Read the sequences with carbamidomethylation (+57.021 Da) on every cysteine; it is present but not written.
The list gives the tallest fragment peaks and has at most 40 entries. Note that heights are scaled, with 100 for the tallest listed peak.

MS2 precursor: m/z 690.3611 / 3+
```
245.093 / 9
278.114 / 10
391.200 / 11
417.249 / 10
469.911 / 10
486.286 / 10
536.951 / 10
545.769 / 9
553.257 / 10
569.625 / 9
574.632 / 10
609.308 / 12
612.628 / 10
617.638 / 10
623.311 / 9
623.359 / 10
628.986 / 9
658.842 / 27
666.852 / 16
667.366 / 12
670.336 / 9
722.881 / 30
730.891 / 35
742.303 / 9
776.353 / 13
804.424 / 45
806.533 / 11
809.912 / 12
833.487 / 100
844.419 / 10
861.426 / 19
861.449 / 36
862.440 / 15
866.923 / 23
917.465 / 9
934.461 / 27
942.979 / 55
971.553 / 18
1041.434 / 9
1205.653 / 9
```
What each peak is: 278.114: internal-YN | 391.200: internal-LYN | 417.249: y7(2+) | 574.632: y14(3+) | 609.308: b5 | 623.359: y5 | 628.986: y15(3+) | 666.852: y11(2+) | 730.891: y12(2+) | 804.424: y13(2+) | 833.487: y7 | 861.449: y14(2+) | 934.461: y15-NH3(2+) | 942.979: y15(2+)
Putative peptide: ALYNFQQSFHPLFSITR, 90%
Modifications: none; Molecular formula: C98H141N25O25; Calculated mass: 2068.0530 Da; Share of listed intensity explained: 54%; Bond coverage: 7 of 16; Order taken from the database: A1-L2, Q7-H10, P11-L12, F13-R17

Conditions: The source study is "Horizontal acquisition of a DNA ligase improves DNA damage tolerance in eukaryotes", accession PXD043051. The origin of the sample is Adineta vaga. Conditions of this sample: material: whole animal soluble protein extract. Digest: trypsin. The mass spectrometer used for acquisition was timsTOF Pro.